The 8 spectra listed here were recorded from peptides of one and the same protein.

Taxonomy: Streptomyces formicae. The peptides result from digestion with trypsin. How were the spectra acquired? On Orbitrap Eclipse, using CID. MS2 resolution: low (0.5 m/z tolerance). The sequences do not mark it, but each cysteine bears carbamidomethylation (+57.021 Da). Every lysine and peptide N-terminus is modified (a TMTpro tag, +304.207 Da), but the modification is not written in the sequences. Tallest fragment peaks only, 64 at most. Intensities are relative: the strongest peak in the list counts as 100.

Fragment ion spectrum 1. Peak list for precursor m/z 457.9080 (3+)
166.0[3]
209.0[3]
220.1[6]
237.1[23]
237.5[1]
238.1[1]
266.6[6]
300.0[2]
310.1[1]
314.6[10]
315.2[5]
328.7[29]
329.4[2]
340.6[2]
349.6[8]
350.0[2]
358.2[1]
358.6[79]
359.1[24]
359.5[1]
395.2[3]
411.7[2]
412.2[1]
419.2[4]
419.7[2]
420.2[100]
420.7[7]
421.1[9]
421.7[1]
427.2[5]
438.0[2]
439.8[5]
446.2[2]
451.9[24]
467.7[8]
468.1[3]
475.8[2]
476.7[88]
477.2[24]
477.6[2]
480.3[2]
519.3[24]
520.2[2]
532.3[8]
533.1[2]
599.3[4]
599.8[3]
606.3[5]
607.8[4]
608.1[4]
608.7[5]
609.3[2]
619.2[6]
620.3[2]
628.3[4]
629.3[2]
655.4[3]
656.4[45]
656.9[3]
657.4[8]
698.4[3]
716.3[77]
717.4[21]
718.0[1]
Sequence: DVHPSHYGR (confidence 99%)
Marked peaks:
266.6	y_4 2+
328.7	b_3 2+
349.6	y_6-H2O 2+
358.6	y_6 2+
395.2	y_3
420.2	b_1
420.7	b_5 2+
427.2	y_7 2+
451.9	precursor-H2O 3+
476.7	y_8 2+
519.3	b_2
520.2	b_2 isotope
532.3	y_4
533.1	y_4 isotope
599.3	b_8 2+
619.2	y_5
620.3	y_5 isotope
656.4	b_3
716.3	y_6
717.4	y_6 isotope

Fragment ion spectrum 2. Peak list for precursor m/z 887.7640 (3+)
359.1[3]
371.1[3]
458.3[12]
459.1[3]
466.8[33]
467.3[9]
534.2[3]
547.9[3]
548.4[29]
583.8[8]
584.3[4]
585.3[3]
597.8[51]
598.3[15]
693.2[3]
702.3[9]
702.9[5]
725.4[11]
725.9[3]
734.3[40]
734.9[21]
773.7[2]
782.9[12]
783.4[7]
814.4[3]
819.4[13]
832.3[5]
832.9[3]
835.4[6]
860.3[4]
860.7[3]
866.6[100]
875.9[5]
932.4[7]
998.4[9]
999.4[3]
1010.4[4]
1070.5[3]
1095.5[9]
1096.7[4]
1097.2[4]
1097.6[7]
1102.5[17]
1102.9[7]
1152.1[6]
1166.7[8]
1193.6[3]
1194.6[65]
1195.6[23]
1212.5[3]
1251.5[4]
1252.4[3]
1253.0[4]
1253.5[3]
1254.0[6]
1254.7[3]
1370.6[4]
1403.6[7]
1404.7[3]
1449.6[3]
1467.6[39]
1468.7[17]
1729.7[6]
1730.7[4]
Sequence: RGGEIDYVPGTDVDYM[+15.9949]DVSPR (confidence 98%)
Marked peaks:
359.1	y_3
458.3	y_4
459.1	y_4 isotope
466.8	b_6 2+
548.4	b_7 2+
597.8	b_8 2+
702.3	y_6-H2O
725.4	b_11 2+ or y_13-H2O 2+
734.3	y_13 2+
782.9	b_12 2+
932.4	b_6
998.4	y_8
999.4	y_8 isotope
1095.5	b_7
1096.7	b_7 isotope
1097.6	y_9
1102.5	b_17 2+
1152.1	b_18 2+
1166.7	a_8
1194.6	b_8
1212.5	y_10
1370.6	y_12
1467.6	y_13
1468.7	y_13 isotope
1729.7	y_15
1730.7	y_15 isotope

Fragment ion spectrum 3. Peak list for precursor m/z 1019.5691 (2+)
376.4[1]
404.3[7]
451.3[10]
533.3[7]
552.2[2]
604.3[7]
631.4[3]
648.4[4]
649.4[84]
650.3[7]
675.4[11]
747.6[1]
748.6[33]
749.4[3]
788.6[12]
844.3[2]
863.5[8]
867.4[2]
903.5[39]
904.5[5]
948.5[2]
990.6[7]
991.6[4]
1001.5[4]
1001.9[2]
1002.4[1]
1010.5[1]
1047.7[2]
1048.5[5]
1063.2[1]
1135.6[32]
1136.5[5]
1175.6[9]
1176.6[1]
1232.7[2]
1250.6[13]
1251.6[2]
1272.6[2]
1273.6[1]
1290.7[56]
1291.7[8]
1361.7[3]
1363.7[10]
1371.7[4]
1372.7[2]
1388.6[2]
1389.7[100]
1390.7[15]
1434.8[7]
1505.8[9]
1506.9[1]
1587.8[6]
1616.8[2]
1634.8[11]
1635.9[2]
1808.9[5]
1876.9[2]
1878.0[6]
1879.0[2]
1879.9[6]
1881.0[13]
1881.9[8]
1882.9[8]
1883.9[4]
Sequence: VEAALDSGQDVPTK (confidence 99%)
Marked peaks:
376.4	a_1
404.3	b_1
451.3	y_1
533.3	b_2
604.3	b_3
631.4	y_3-H2O
649.4	y_3
650.3	y_3 isotope
675.4	b_4
748.6	y_4
749.4	y_4 isotope
788.6	b_5
863.5	y_5
903.5	b_6
904.5	b_6 isotope
990.6	b_7
991.6	y_6
1048.5	y_7
1135.6	y_8
1136.5	y_8 isotope
1175.6	b_9
1176.6	b_9 isotope
1250.6	y_9
1251.6	y_9 isotope
1272.6	b_10-H2O
1290.7	b_10
1291.7	b_10 isotope
1361.7	a_11
1363.7	y_10
1371.7	b_11-H2O
1389.7	b_11
1390.7	b_11 isotope
1434.8	y_11
1505.8	y_12
1506.9	y_12 isotope
1587.8	b_13
1616.8	y_13-H2O
1634.8	y_13
1635.9	y_13 isotope

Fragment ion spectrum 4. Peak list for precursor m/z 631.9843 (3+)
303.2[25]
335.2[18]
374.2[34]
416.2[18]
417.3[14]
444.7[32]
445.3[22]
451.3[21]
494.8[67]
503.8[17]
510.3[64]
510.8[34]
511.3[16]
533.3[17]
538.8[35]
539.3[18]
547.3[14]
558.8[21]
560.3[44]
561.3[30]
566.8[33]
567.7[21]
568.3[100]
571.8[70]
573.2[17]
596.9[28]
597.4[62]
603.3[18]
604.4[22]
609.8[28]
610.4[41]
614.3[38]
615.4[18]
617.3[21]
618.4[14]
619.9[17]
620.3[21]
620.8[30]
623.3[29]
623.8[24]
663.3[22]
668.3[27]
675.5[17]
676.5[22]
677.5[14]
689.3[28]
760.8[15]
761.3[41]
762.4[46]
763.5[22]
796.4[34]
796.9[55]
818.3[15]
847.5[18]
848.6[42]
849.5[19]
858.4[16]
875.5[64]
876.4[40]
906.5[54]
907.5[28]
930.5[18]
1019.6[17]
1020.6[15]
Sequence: GWDVSGLGEEWAQR (confidence 99%)
Marked peaks:
303.2	y_2
374.2	y_3
494.8	y_8 2+
510.3	b_7 2+
538.8	b_8 2+
560.3	y_4
566.8	y_10 2+
603.3	b_9 2+
663.3	b_3
668.3	b_10 2+
689.3	y_5
761.3	b_11 2+
762.4	b_4
763.5	b_4 isotope
796.4	b_12 2+
818.3	y_6
858.4	y_7-NH3
875.5	y_7
876.4	y_7 isotope
906.5	b_6
907.5	b_6 isotope
1019.6	b_7

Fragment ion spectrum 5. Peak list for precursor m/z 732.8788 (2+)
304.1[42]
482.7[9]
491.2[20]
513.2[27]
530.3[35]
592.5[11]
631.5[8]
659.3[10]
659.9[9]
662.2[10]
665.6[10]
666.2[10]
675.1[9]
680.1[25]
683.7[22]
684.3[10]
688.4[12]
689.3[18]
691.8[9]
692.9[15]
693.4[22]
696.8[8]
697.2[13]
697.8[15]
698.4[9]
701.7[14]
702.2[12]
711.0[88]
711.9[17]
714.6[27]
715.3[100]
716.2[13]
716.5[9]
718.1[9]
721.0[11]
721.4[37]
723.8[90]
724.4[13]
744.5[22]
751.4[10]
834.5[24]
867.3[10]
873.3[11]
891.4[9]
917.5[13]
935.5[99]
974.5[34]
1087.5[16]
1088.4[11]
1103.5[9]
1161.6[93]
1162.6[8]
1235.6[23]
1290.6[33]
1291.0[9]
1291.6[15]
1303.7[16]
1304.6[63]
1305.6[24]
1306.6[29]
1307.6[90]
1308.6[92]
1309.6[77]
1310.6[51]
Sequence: GETELTPEER (confidence 99%)
Marked peaks:
304.1	y_2
491.2	b_2
513.2	y_4-NH3
530.3	y_4
693.4	a_4
721.4	b_4
723.8	precursor-H2O 2+
744.5	y_6
834.5	b_5
873.3	y_7
917.5	b_6-H2O
935.5	b_6
974.5	y_8
1103.5	y_9
1161.6	b_8
1162.6	b_8 isotope
1290.6	b_9

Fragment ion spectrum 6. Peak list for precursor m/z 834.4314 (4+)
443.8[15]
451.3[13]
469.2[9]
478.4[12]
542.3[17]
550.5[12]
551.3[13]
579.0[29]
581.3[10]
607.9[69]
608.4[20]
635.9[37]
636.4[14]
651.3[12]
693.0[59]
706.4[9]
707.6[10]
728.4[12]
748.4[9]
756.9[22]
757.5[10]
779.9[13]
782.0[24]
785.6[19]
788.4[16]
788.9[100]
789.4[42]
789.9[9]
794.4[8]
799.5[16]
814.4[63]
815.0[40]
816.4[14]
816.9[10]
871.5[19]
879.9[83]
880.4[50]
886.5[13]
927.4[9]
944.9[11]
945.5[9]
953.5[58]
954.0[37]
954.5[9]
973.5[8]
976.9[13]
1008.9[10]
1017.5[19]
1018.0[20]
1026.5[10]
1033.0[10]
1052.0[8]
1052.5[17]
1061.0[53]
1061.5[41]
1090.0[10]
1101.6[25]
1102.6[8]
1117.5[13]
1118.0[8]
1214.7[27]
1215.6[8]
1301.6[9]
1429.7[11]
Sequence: EFFGTSQLSQFMDQNNPLSGLTHK (confidence 99%)
Marked peaks:
451.3	y_1
579.0	y_8 2+
581.3	b_2
607.9	b_8 2+
635.9	y_9 2+
693.0	y_10 2+
728.4	b_3
785.6	b_4 or y_4-NH3
788.4	y_18 3+
814.4	y_12 2+
879.9	y_13 2+
886.5	b_5
953.5	y_14 2+
973.5	b_6
1017.5	y_15 2+
1033.0	b_15 2+
1052.0	y_16-H2O 2+
1061.0	y_16 2+
1090.0	b_16 2+
1101.6	b_7
1102.6	b_7 isotope
1117.5	y_17 2+
1214.7	b_8
1215.6	b_8 isotope
1301.6	b_9
1429.7	b_10

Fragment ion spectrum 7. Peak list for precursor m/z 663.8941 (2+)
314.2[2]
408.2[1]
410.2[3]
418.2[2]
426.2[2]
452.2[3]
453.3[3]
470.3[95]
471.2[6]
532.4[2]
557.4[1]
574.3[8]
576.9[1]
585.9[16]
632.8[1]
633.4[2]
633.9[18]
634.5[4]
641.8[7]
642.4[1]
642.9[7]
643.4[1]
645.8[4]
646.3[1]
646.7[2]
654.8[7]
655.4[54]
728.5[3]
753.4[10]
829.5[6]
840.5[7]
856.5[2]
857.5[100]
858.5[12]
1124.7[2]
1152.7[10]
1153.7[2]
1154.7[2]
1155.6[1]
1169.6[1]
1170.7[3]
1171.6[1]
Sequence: LRPGEPPTR (confidence 99%)
Marked peaks:
452.2	y_4-H2O
470.3	y_4
471.2	y_4 isotope
557.4	b_2-NH3
574.3	b_2
654.8	precursor-H2O 2+
728.5	b_4
753.4	y_7
829.5	a_5
840.5	b_5-NH3
857.5	b_5
858.5	b_5 isotope
1152.7	b_8
1153.7	b_8 isotope

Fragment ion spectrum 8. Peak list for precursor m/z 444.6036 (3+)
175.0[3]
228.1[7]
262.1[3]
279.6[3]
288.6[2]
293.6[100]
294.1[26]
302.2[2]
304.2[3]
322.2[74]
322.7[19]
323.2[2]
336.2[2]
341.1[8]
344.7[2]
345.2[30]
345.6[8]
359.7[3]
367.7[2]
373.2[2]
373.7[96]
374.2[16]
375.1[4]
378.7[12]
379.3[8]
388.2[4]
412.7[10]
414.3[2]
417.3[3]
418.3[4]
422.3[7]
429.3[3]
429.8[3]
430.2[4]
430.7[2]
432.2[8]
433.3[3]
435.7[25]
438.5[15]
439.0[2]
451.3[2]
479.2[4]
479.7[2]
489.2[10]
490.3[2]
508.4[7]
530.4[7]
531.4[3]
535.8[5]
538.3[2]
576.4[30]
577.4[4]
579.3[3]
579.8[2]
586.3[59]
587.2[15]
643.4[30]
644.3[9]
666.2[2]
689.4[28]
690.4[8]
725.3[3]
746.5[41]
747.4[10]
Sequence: LSALGPGGLSR (confidence 99%)
Marked peaks:
175.0	y_1
262.1	y_2
293.6	y_6 2+
322.2	y_7 2+
345.2	b_4 2+
373.7	b_5 2+
378.7	y_8 2+
418.3	b_1
422.3	b_6 2+
432.2	y_4
433.3	y_4 isotope
438.5	precursor-H2O 3+
479.2	b_8 2+
489.2	y_5
490.3	y_5 isotope
535.8	b_9 2+
576.4	b_3
577.4	b_3 isotope
579.3	b_10 2+
586.3	y_6
587.2	y_6 isotope
643.4	y_7
644.3	y_7 isotope
689.4	b_4
690.4	b_4 isotope
746.5	b_5
747.4	b_5 isotope

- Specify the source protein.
  DNA-directed RNA polymerase subunit beta (rpoB, A0A291QE99).

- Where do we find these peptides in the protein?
  VEAALDSGQDVPTK (58-71), LRPGEPPTR (269-277), EFFGTSQLSQFMDQNNPLSGLTHK (415-438), LSALGPGGLSR (441-451), DVHPSHYGR (460-468), RGGEIDYVPGTDVDYMDVSPR (550-570), GETELTPEER (796-805), GWDVSGLGEEWAQR (929-942).

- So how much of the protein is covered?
  A total of 112 of 1161 residues (10%).